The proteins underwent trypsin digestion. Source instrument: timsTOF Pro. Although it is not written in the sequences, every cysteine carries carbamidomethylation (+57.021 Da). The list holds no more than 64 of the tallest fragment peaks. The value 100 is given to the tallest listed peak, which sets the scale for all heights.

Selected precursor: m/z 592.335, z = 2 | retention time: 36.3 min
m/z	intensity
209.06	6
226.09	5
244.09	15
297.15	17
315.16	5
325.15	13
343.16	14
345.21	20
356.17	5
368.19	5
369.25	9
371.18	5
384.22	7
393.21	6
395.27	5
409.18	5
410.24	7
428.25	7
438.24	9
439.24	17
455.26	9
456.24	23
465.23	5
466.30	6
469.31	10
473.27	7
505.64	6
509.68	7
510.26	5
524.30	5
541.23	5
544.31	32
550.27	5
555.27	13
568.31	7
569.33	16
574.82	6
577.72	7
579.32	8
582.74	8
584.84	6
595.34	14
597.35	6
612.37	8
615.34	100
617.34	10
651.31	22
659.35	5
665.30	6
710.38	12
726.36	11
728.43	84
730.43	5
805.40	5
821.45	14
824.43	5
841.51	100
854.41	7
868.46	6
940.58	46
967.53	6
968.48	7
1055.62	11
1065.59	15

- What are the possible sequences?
  ENVLLAAQPTK (99%)

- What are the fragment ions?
  615.34	y6
841.51	y8
728.43	y7
940.58	y9
544.31	y5
456.24	b4
345.21	y3
297.15	int. AQP
569.33	b5
244.09	b2
821.45	b8-18
343.16	b3
325.15	b3-18
369.25	int. LLAA
455.26	y4-18
438.24	b4-18
473.27	y4
384.22	int. LAAQ
428.25	a4
368.19	int. AAQP
315.16	a3

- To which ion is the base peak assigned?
  The peak at m/z 615.34 is assigned to y6, which represents the last 6 residues (AAQPTK), charge 1+.

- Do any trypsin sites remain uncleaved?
  Zero missed sites.

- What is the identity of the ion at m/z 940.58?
  m/z 940.58 is labelled y9, which refers to the last 9 residues (VLLAAQPTK), charge 1+.

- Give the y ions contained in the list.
  y3, y4, y5, y6, y7, y8 and y9.